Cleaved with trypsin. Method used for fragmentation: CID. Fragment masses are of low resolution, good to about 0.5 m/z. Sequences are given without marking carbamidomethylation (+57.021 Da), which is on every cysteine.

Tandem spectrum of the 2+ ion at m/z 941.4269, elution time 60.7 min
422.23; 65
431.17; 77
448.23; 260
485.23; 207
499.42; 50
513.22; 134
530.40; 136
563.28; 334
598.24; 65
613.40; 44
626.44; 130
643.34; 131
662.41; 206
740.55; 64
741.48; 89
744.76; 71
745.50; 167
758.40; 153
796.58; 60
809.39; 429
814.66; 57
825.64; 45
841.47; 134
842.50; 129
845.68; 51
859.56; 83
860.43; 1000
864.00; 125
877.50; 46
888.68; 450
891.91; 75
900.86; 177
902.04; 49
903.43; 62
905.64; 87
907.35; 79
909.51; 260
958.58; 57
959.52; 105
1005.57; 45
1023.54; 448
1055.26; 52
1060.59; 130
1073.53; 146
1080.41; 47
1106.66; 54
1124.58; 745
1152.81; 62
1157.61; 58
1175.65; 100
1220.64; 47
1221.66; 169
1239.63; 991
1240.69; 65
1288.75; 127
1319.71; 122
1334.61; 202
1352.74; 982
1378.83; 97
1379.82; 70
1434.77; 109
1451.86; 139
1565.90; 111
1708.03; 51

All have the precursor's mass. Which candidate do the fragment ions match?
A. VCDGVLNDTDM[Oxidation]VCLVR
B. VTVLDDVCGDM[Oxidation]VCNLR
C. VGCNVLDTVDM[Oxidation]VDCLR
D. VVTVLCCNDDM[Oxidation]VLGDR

C (VGCNVLDTVDM[Oxidation]VDCLR). Ion matches (b and y): 4 for A, 8 for B, 22 for C and 3 for D.

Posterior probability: 99%
Fragment matches:
* 431.17 = b4
* 448.23 = y3
* 513.22 = b5-NH3
* 530.40 = b5
* 563.28 = y4
* 626.44 = b6-NH3
* 643.34 = b6
* 662.41 = y5
* 740.55 = b7-H2O
* 741.48 = b7-NH3
* 758.40 = b7
* 809.39 = y6
* 841.47 = b8-H2O
* 859.56 = b8
* 891.91 = y15++
* 907.35 = y7-NH3
* 958.58 = b9
* 1005.57 = y8-H2O
* 1023.54 = y8
* 1073.53 = b10
* 1106.66 = y9-H2O
* 1124.58 = y9
* 1220.64 = b11
* 1221.66 = y10-H2O
* 1239.63 = y10
* 1240.69 = y10 13C
* 1319.71 = b12
* 1334.61 = y11-H2O
* 1352.74 = y11
* 1434.77 = b13 or y12-NH3
* 1451.86 = y12
* 1565.90 = y13